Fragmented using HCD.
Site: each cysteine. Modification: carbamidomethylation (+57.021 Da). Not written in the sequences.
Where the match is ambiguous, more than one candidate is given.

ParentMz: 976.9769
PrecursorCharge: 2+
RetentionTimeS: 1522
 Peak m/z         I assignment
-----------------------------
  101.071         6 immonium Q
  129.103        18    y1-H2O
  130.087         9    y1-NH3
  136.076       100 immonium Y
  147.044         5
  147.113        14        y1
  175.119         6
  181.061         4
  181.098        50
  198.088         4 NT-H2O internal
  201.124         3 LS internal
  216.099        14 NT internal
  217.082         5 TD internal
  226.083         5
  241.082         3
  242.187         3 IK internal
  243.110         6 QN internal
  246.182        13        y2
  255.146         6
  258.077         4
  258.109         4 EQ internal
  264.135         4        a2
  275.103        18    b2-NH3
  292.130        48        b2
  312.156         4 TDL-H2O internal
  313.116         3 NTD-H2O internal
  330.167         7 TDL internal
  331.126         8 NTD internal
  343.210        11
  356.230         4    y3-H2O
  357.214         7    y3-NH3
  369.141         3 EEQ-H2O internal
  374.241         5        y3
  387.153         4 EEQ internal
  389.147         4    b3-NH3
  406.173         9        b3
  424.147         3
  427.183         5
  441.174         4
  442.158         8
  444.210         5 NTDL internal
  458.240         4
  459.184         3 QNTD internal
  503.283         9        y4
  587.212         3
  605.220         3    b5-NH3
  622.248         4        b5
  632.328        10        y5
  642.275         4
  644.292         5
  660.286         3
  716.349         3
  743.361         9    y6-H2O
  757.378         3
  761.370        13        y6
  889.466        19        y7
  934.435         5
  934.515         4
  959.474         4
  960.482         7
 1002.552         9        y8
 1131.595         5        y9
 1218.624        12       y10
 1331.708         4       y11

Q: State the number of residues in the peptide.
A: Peptide length = 16 residues.

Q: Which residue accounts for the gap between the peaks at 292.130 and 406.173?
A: Delta = 114.043; match: asparagine (N) (residue mass 114.043).

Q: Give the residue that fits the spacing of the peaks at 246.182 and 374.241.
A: A residue mass of 128.059, that of glutamine (Q), matches the observed gap of 128.059.

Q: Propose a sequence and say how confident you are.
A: YQNTDLSEIKEEEQVK
Assignment confidence: 99%

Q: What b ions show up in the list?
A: b2, b3 and b5.

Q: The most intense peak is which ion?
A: The peak at m/z 136.076 is assigned to immonium Y, which represents the immonium ion of tyrosine.

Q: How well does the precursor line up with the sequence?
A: With a calculated m/z of 976.9760, the error comes to +0.9 ppm.

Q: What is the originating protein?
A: Leucine-rich repeat flightless-interacting protein 1 (LRRFIP1, Q32MZ4), residues 597 to 612.